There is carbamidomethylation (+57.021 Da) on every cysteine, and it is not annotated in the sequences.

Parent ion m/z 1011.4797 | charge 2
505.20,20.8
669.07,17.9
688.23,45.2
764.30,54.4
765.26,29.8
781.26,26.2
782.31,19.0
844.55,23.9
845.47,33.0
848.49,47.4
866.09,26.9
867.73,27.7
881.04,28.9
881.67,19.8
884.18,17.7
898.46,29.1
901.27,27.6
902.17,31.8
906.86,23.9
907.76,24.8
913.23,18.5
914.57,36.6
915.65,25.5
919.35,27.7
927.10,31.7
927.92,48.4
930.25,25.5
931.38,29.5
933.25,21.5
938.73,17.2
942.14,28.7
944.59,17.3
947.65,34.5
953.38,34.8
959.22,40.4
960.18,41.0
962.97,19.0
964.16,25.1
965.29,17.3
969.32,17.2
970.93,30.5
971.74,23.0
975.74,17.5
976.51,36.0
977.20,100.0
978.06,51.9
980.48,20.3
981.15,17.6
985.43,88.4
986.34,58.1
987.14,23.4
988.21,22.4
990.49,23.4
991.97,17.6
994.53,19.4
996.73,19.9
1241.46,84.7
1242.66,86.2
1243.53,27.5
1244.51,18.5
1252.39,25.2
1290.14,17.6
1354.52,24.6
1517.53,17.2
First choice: unknown

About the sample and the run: The sample was digested using trypsin. Precursors were fragmented using CID. Fragment tolerance: 0.5 m/z.